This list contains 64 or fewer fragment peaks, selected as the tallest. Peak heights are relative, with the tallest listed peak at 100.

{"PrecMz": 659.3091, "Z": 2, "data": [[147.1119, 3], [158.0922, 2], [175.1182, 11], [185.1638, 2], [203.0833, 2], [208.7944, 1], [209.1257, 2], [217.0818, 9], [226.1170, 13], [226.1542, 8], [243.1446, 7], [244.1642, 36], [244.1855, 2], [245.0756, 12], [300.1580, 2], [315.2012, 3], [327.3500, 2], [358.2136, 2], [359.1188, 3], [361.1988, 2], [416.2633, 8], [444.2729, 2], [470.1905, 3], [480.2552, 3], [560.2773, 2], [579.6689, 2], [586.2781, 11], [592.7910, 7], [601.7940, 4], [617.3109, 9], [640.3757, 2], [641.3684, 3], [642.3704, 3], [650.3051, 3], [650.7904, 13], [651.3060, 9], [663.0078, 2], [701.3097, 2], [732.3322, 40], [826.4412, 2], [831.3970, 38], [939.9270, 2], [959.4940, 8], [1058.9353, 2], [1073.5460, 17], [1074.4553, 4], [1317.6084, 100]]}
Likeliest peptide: DENKVDGMNAPK
Confidence: secure
Chemical formula: C53H88N16O21S; Calculated monoisotopic mass: 1316.6031 Da; Precursor mass error: +0.4 ppm; Matched intensity: 81%; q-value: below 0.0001; Protein: Eukaryotic translation initiation factor 4B (EIF4B, P23588); Taxon: Homo sapiens; Order not fixed by the main ion series: M8-N9
Peak assignments:
147.1119 y1
244.1642 y2
315.2012 y3
560.2773 y5
617.3109 y6
732.3322 y7
831.3970 y8
959.4940 y9
480.2552 y9²⁺
1073.5460 y10
601.7940 y11²⁺
245.0756 b2
359.1188 b3
586.2781 b5
701.3097 b6
1074.4553 b10
226.1542 y2-H2O
592.7910 y11-H2O²⁺
470.1905 b4-NH3
217.0818 a2
650.3051 precursor-H2O²⁺
650.7904 precursor-NH3²⁺
1317.6084 precursor
243.1446 int NK

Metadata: The sample was obtained from Homo sapiens. HCT116 cells, doxorubicin 1 µM and biotin 50 µM for 24 h, RIPA lysis, streptavidin bead enrichment of biotinylated proteins, on-bead trypsin digestion, label-free LC-MS/MS on Q Exactive (HCD). Sample details: strain: HCT116; material: cells; treatment: doxorubicin and biotin; dose: doxorubicin 1 µM; biotin 50 µM; time: 24 h; medium: McCoy's 5A with dialyzed FBS; extract: streptavidin enrichment of biotinylated proteins. The peptides result from digestion with trypsin. MS instrument: Q Exactive. These are deconvoluted peaks, so an ion of higher charge, the precursor included, can appear at its 1+ m/z.